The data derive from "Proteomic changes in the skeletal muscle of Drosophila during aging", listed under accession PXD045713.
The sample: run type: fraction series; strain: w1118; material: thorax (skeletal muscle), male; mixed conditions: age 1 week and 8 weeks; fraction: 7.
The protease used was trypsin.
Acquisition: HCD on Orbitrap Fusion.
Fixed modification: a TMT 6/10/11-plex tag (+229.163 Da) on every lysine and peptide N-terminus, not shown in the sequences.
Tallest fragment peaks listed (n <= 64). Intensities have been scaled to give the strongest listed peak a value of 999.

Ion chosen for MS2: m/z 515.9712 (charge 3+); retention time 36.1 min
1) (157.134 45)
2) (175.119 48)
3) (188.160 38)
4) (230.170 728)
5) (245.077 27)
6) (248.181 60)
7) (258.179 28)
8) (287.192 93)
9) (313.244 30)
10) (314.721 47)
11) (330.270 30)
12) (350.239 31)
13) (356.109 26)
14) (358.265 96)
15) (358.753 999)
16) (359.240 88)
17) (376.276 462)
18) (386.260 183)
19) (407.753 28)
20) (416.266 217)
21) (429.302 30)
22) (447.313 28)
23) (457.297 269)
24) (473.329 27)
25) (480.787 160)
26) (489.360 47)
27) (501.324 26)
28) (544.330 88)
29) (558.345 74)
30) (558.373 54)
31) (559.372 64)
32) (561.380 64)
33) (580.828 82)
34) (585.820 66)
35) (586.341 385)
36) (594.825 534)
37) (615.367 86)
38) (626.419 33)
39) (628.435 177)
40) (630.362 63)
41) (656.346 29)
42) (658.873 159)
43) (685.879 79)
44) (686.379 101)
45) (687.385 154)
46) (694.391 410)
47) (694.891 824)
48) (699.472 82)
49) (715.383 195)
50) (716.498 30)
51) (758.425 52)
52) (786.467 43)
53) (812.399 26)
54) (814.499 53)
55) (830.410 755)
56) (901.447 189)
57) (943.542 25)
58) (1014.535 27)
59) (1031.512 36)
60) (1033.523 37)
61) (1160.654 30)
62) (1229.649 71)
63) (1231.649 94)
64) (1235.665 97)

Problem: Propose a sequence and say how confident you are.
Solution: GVAEEDALRK, probability 99%

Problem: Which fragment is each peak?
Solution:
ion	m/z
intact tag	230.170
internal ED	245.077
y2-NH3 2+	258.179
b1	287.192
y3-NH3 2+	314.721
y4-NH3 2+	350.239
a2	358.265
y4 2+	358.753
y1	376.276
b2	386.260
y5-NH3 2+	407.753
y5 2+	416.266
a3	429.302
b3	457.297
y6 2+	480.787
a4	558.345
y8 2+	580.828
b9 2+	585.820
b4	586.341
y3-NH3	628.435
y9 2+	630.362
a5	687.385
y4-NH3	699.472
b5	715.383
y4	716.498
b6-H2O	812.399
y5-NH3	814.499
b6	830.410
b7	901.447
y6-NH3	943.542
b8	1014.535
y8	1160.654